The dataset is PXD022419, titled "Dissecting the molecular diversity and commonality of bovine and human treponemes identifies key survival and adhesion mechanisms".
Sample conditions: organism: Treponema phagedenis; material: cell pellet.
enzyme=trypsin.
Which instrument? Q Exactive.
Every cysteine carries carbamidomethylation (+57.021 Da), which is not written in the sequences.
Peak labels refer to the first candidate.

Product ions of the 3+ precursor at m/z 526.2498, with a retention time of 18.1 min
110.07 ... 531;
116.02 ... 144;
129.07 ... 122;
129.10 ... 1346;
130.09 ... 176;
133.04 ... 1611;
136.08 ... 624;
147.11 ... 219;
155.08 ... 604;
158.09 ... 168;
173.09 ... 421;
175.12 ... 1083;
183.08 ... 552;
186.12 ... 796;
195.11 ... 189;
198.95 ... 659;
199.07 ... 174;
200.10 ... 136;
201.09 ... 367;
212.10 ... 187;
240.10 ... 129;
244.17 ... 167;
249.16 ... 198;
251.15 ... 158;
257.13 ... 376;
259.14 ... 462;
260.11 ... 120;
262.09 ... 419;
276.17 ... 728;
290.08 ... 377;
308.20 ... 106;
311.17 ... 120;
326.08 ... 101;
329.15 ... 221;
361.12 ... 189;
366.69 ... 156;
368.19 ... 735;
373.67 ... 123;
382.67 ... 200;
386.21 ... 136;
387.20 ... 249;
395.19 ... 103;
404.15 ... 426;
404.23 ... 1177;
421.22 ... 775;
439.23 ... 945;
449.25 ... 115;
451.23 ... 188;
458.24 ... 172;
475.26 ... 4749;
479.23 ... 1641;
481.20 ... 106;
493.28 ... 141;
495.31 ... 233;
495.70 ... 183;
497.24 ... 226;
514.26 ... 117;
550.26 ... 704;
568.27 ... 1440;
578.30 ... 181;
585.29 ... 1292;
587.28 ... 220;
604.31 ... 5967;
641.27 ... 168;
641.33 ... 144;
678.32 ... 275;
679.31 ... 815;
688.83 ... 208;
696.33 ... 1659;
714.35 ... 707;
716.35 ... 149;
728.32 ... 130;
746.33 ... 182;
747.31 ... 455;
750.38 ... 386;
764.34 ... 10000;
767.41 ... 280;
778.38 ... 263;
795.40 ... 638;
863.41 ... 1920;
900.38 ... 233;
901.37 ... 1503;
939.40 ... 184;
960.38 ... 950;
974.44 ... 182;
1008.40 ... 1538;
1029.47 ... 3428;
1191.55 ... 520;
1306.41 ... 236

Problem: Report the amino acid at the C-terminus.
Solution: R, arginine.

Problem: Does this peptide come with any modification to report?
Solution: No modifications to list.

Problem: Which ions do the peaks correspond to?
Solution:
- 175.12: y1 +R
- 276.17: y2 +T
- 404.23: y3 +Q
- 475.26: y4 +A
- 604.31: y5 +E
- 764.34: y6 +C
- 382.67: y6++
- 863.41: y7 +V
- 1191.55: y10 +AEQ
- 688.83: y12++ +GK
- 201.09: b2 +EA
- 386.21: b4 +GK
- 714.35: b7 +AEQ
- 158.09: y1-NH3
- 259.14: y2-NH3
- 387.20: y3-NH3
- 458.24: y4-NH3
- 587.28: y5-NH3
- 746.33: y6-H2O
- 747.31: y6-NH3
- 373.67: y6-H2O++
- 974.44: y8-NH3
- 183.08: b2-H2O
- 240.10: b3-H2O
- 368.19: b4-H2O
- 439.23: b5-H2O
- 568.27: b6-H2O
- 696.33: b7-H2O
- 795.40: b8-H2O
- 173.09: a2
- 129.07: int. AG
- 186.12: int. GK
- 200.10: int. AQ
- 260.11: int. VC
- 262.09: int. CE-CO
- 290.08: int. CE
- 329.15: int. AEQ
- 361.12: int. CEA
- 133.04: Imm-C(cam)

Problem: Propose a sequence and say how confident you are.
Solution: EAGKAEQVCEAQTR (99%)

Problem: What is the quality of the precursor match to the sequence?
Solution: With a calculated m/z of 526.2510, the error comes to -2.2 ppm.